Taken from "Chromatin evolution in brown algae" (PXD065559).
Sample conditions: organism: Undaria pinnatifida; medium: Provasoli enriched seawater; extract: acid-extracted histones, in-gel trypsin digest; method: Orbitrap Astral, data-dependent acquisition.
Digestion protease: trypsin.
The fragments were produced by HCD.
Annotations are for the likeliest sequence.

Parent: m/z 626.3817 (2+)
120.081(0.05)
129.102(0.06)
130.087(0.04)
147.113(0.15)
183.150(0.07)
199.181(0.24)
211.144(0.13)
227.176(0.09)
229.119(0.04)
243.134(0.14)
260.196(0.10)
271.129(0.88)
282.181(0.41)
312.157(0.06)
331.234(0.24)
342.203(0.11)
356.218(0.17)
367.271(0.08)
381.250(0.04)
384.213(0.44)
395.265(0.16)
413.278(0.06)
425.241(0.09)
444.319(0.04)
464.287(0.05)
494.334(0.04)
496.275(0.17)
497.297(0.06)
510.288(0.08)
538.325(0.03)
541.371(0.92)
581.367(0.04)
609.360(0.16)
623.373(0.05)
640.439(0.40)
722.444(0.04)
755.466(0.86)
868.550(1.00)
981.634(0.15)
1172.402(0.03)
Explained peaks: y1 +K at 147.113 | y2 +L at 260.196 | y3 +A at 331.234 | y4 +L at 444.319 | y5 +P at 541.371 | y6 +V at 640.439 | y7 +D at 755.466 | y8 +I at 868.550 | y9 +I at 981.634 | b2 +[Formyl]-EI at 271.129 | b3 +I at 384.213 | b4 +I at 497.297 | y1-H2O at 129.102 | y1-NH3 at 130.087 | a2 at 243.134 | a3 at 356.218 | int. PL-CO at 183.150 | int. II-CO at 199.181 | int. PL at 211.144 | int. II at 227.176 | int. ID at 229.119 | int. PLA at 282.181 | int. DVP at 312.157 | int. IID at 342.203 | int. VPLA at 381.250 | int. PLAL at 395.265 | int. IDVP at 425.241
Proposed peptide: [Formyl]-EIIIDVPLALK
Probability: 75%
Close rivals: [Formyl]-EIILDVPLALK [15%]